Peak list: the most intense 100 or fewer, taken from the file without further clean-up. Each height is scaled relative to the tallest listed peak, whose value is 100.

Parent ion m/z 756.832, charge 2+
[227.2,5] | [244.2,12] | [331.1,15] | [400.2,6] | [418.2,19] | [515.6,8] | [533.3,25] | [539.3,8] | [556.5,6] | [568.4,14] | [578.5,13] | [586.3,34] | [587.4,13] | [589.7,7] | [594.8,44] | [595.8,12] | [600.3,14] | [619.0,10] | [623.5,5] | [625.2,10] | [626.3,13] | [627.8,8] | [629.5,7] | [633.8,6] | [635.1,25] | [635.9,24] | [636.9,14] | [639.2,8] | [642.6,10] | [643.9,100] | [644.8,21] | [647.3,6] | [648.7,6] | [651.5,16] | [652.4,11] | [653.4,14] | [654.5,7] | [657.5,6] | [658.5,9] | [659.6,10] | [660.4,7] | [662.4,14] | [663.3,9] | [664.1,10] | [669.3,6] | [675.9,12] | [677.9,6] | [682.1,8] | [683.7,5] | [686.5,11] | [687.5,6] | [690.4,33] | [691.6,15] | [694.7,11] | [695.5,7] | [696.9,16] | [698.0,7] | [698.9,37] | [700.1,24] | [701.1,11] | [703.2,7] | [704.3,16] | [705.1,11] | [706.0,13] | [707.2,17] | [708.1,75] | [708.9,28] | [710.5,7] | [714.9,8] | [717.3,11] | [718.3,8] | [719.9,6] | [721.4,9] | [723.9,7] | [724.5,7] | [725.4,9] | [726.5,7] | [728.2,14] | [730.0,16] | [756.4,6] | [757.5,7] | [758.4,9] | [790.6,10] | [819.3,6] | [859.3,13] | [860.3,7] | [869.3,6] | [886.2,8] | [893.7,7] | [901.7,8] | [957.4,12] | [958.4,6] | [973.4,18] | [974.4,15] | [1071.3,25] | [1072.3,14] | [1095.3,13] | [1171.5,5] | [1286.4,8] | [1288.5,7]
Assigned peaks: 244.2 is y2 +PK, 331.1 is y3 +S, 418.2 is y4 +S, 533.3 is y5 +D, 662.4 is y6 +E, 957.4 is y8 +S[Phospho]Q, 1071.3 is y9 +N, 600.3 is y10²⁺ +Q, 1286.4 is y11 +S, 643.9 is y11²⁺, 556.5 is b5, 1095.3 is b9, 400.2 is y4-H2O, 859.3 is y8-H3PO4, 973.4 is y9-H3PO4, 594.8 is y11-H3PO4²⁺, 651.5 is y12-H3PO4²⁺, 539.3 is b5-NH3, 625.2 is b6-H3PO4, 1171.5 is b11-H3PO4, 708.1 is parent-H3PO4²⁺, 860.3 is y8-H3PO4 iso1, 958.4 is y8 iso1, 1072.3 is y9 iso1
Interpretation: LLSQNS[Phospho]QEDSSPK
Chance of being right: 0.99
Other contenders: none
Molecular formula: C58H98N17O28P; Monoisotopic mass: 1511.6505 Da; Intensity explained: 36%; Backbone bonds with an ion: 9 of 12; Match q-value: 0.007; Residues whose order the peaks leave open: S6-Q7, P12-K13

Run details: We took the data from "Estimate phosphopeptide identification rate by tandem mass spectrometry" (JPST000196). The sample was taken from Arabidopsis thaliana. Sample conditions: material: whole cell extract phosphopeptides; treatment: in vitro kinase reaction with SnRK2.6; extract: phosphopeptide enrichment; atp label: 16O4-ATP and 18O4-ATP reactions mixed. Digestion enzyme: trypsin. Acquisition was done on LTQ Orbitrap Velos. Fragment masses are of low resolution, good to about 0.5 m/z.